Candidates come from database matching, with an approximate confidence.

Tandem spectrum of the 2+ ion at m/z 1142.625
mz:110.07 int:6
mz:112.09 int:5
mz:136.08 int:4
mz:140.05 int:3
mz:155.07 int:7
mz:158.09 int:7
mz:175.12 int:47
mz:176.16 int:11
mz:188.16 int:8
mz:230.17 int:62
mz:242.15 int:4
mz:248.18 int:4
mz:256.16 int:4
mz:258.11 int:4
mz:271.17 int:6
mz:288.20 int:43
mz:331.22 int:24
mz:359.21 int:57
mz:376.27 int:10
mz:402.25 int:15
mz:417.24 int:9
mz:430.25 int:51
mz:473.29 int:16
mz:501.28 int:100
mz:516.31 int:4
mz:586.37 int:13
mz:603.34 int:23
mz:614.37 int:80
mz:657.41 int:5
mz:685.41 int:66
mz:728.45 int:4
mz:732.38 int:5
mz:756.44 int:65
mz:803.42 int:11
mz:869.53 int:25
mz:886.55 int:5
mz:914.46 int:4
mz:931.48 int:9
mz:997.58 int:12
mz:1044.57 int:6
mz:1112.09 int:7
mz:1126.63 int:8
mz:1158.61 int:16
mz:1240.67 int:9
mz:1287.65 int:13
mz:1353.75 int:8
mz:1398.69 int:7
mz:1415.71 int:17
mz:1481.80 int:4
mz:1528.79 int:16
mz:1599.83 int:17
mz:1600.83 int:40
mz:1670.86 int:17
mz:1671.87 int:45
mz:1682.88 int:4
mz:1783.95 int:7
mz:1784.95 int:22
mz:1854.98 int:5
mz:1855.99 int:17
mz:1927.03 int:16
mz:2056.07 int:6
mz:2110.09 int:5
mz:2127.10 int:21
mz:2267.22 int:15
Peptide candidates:
1. [+229.1629]-EAALAALQENIQAESVELR 99%
Mods: a TMT 6/10/11-plex tag on the N-terminus | Molecular formula: C95[13C]4H167N26[15N]O34 | Monoisotopic mass: 2283.2273 Da | Bond coverage: 18 of 18 | Source protein: AAA+ ATPase domain-containing protein (NEMVEDRAFT_v1g112047, A7SBC8) | Position in protein: 522-540 | Species: Nematostella vectensis | Precursor neutral mass: 2283.235 Da
Assigned peaks:
* 112.09 = imm. R-NH3
* 158.09 = y1-NH3
* 175.12 = y1
* 230.17 = intact tag
* 242.15 = int(LQ)
* 256.16 = int(AAL)
* 258.11 = int(QE)
* 271.17 = y2-NH3
* 288.20 = y2
* 331.22 = a1
* 359.21 = b1
* 402.25 = a2
* 417.24 = y3
* 430.25 = b2
* 473.29 = a3
* 501.28 = b3
* 516.31 = y4
* 586.37 = a4
* 603.34 = y5
* 614.37 = b4
* 657.41 = a5
* 685.41 = b5
* 728.45 = a6
* 732.38 = y6
* 756.44 = b6
* 803.42 = y7
* 869.53 = b7
* 914.46 = y8-NH3
* 931.48 = y8
* 997.58 = b8
* 1044.57 = y9
* 1126.63 = b9
* 1158.61 = y10
* 1240.67 = b10
* 1287.65 = y11
* 1353.75 = b11
* 1415.71 = y12
* 1481.80 = b12
* 1528.79 = y13
* 1599.83 = y14
* 1670.86 = y15
* 1783.95 = y16
* 1854.98 = y17

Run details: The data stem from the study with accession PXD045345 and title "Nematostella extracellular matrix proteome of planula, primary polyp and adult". The sample analysed here came from Nematostella vectensis. Recorded for this sample: material: decellularized mesoglea (extracellular matrix). The proteins were cleaved with trypsin. Spectrometer: Q Exactive.